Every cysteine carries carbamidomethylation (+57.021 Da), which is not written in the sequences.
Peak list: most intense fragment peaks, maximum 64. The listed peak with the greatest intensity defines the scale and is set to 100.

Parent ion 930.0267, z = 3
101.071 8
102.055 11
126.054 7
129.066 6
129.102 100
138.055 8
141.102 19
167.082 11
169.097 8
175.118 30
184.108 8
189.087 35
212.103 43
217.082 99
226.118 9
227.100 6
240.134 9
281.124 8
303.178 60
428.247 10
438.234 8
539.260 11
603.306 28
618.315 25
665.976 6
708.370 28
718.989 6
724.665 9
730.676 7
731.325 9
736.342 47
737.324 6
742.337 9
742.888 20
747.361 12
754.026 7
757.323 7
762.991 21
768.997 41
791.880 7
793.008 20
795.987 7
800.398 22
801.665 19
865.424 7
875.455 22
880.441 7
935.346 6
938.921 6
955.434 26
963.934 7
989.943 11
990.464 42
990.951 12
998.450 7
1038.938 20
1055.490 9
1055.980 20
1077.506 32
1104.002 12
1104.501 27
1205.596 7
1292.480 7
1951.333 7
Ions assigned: 175.118 = y1; 303.178 = y2; 618.315 = y5; 747.361 = y6; 875.455 = y7; 438.234 = y7 2+; 1077.506 = y9; 539.260 = y9 2+; 1205.596 = y10; 603.306 = y10 2+; 708.370 = y12 2+; 791.880 = y13 2+; 217.082 = b2; 742.888 = y13-H3PO4 2+; 800.398 = y14-H3PO4 2+; 189.087 = a2; 101.071 = immonium Q; 102.055 = immonium E
Top hit: SEAPNS(+79.97)S(+79.97)EEDS(+79.97)PIKSDKESVEQR (confidence 85%)
PTMs: phosphorylation on S6, phosphorylation on S7 and phosphorylation on S11 | Formula: C102H169N30O55P3 | Calculated monoisotopic mass: 2787.0562 Da | Precursor mass error: +0.7 ppm | Explained intensity: 40% | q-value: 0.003 | Taxon: Homo sapiens | Measured neutral mass: 2787.058 Da

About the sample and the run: This one is from Homo sapiens. The peptides come from proteins digested with trypsin. The measurements used Q Exactive Plus as the mass spectrometer and HCD for fragmentation.